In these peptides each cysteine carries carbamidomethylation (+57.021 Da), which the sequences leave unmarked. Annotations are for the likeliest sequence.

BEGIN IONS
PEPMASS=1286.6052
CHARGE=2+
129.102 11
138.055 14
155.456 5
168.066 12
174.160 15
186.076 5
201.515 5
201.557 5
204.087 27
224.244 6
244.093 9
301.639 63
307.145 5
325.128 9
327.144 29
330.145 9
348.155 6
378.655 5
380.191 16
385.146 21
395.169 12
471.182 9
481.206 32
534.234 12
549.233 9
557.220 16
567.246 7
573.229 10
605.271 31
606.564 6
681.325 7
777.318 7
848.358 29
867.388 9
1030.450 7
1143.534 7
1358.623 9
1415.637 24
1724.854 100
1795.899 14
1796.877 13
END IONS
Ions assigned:
* 307.15 = y2
* 681.33 = y6
* 867.39 = y8
* 1030.45 = y9
* 1143.53 = y10
* 1358.62 = y12
* 1415.64 = y13
* 1724.85 = y16
* 1795.90 = y17
* 244.09 = b2
* 777.32 = b6
* 848.36 = b7
* 129.10 = y1-18
* 573.23 = b5-18
* 330.15 = PSY-18 internal
* 348.16 = PSY internal
* 534.23 = PSYW internal
* 605.27 = PSYWA internal
Match: NEPSYWAPVIGTNIYADSSSICK, high, 90%
Chemical formula: C114H170N28O38S
Monoisotopic mass: 2571.1952 Da
Matched intensity: 47%
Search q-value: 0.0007
Measured neutral mass: 2571.196 Da
Order not fixed by the main ion series: N1-E2, P3-W6, P8-I10, T12-N13, A16-D17, S18-I21, C22-K23

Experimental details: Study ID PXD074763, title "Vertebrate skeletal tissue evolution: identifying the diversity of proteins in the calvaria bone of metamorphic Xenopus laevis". Sample species: Xenopus laevis. Experimental condition: material: calvaria bone (frontoparietal); time: stage NF60 (metamorphic tadpole). Peptides were generated by digestion with trypsin. The mass spectrometer was Q Exactive HF-X. Processing: isotope clusters collapsed and converted to charge 1; other peaks left as measured.